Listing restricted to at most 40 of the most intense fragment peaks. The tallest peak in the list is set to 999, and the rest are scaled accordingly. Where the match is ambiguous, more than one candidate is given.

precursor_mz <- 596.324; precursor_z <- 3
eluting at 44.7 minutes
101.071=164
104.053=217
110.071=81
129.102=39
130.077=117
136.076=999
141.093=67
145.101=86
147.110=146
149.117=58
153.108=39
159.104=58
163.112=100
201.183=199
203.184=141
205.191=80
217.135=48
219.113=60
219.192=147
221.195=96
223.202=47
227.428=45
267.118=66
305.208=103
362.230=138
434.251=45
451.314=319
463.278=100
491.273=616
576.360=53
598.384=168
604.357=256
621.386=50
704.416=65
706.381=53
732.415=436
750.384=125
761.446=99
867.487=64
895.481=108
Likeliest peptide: (itraq8)-GEIQYMYFK(itraq8), secure
Modified residues: an iTRAQ 8-plex tag on the N-terminus and an iTRAQ 8-plex tag on K9
Cleavages seen: 8 of 8
Neutral mass: 1785.950 Da
Residues the ladder does not order: none
Assignments: y1 = 451.314 | y2 = 598.384 | y3 = 761.446 | b1 = 362.230 | b2 = 491.273 | b3 = 604.357 | b4 = 732.415 | b5 = 895.481 | a2 = 463.278 | a3 = 576.360 | a4 = 704.416 | a5 = 867.487 | imm(Q) = 101.071 | imm(M) = 104.053 | imm(Y) = 136.076 | tag ion = 305.208

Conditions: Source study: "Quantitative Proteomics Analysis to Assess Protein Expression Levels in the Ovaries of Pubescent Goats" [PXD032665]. Sample source (organism): Capra hircus. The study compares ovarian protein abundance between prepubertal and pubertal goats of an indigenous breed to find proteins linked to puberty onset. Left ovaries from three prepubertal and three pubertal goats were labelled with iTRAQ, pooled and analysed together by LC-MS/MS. Conditions of this sample: strain: Anhui white goat; material: ovary; itraq mix: prepubertal and pubertal ovaries. Proteolysis was carried out with trypsin. Instrument of acquisition: Q Exactive HF.